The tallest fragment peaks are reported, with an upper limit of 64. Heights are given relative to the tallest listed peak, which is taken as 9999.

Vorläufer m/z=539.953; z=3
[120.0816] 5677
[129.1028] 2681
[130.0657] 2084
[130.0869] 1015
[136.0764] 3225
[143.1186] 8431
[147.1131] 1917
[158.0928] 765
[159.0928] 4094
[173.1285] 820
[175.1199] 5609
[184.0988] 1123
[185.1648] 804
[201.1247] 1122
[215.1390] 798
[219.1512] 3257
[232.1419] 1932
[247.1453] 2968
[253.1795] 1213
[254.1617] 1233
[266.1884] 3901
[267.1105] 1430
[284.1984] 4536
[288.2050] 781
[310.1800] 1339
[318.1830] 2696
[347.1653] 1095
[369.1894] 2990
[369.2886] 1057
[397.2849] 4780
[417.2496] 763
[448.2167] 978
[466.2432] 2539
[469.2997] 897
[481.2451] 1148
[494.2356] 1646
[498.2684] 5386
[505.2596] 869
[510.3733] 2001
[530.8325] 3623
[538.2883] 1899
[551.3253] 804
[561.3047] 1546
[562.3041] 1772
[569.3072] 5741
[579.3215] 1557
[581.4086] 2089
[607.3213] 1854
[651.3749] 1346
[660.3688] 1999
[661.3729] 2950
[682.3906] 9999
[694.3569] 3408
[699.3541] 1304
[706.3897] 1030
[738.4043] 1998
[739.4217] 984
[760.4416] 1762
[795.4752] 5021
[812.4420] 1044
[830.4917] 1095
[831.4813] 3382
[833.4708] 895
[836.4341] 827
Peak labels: y1 147.1131 | y2 310.1800 | y3 538.2883 | y4 651.3749 | y5 738.4043 | b2 254.1617 | b3 369.1894 | b4 466.2432 | b5 579.3215 | b6 694.3569 | y1-18 129.1028 | y1-17 130.0869 | b5-17 562.3041 | imm Y 136.0764 | imm W 159.0928
Call: RPDPIDWSLK[Succinyl]YK
Match probability: 90%
PTMs: succinylation on K10
Formula: C75H112N18O22
Calculated monoisotopic mass: 1616.8199 Da
Matched intensity: 22%
Bond coverage: 10 of 11
Organism: Homo sapiens
Precursor neutral mass: 1616.837 Da

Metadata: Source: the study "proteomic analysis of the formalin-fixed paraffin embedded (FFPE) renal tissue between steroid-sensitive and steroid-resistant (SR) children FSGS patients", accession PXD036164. Sampled organism(s): Homo sapiens. Conditions of this sample: material: kidney biopsy, formalin-fixed paraffin-embedded; clinical group: focal segmental glomerulosclerosis (children). Enzyme used for proteolysis: trypsin. Instrument and fragmentation method: Q Exactive HF, HCD.